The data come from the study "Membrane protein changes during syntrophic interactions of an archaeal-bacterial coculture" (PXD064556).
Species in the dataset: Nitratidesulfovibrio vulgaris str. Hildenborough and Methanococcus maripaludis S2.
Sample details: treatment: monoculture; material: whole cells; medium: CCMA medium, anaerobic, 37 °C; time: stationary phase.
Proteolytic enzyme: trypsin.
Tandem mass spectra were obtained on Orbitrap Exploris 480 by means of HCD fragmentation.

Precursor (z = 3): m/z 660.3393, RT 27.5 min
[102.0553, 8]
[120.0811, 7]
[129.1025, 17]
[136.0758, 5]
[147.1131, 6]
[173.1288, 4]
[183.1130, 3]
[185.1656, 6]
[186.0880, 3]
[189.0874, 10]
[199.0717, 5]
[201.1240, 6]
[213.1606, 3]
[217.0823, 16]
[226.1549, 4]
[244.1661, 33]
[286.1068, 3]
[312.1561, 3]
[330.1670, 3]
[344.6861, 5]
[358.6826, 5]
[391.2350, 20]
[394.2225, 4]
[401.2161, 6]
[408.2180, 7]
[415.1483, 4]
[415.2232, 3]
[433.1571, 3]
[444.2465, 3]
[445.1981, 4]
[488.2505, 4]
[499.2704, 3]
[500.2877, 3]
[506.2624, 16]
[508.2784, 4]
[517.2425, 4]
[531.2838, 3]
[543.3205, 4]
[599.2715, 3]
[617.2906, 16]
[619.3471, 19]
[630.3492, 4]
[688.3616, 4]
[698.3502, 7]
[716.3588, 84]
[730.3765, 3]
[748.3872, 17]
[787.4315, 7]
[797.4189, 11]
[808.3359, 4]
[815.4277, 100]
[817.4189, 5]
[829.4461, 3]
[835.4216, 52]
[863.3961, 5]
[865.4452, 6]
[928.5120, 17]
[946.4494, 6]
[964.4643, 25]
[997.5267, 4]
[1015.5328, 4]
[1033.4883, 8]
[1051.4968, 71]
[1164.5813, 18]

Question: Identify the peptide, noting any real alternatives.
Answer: GGASKSEVVISESEIDFPK
Confidence in the match: 0.99

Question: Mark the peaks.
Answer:
147.1131 y1
244.1661 y2
391.2350 y3
506.2624 y4
619.3471 y5
748.3872 y6
835.4216 y7
964.4643 y8
1051.4968 y9
1164.5813 y10
186.0880 b3
401.2161 b5
488.2505 b6
617.2906 b7
716.3588 b8
358.6826 b8++
815.4277 b9
408.2180 b9++
928.5120 b10
508.2784 b11++
129.1025 y1-H2O
226.1549 y2-H2O
730.3765 y6-H2O
817.4189 y7-H2O
946.4494 y8-H2O
1033.4883 y9-H2O
517.2425 y9-H2O++
698.3502 b8-H2O
797.4189 b9-H2O
997.5267 b11-H2O
499.2704 b11-H2O++
688.3616 a8
787.4315 a9
173.1288 int IS-CO
183.1130 int IS-H2O
185.1656 int VI-CO
189.0874 int SE-CO
199.0717 int SE-H2O
201.1240 int IS
213.1606 int VI
217.0823 int SE
312.1561 int ISE-H2O
330.1670 int ISE
415.2232 int SEVV
433.1571 int SESE
444.2465 int KSEV
102.0553 immonium E
120.0811 immonium F

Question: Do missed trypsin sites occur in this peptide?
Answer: Uncut after K5; total 1.

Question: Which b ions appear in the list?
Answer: b3, b5, b6, b7, b8, b9, b10 and b11.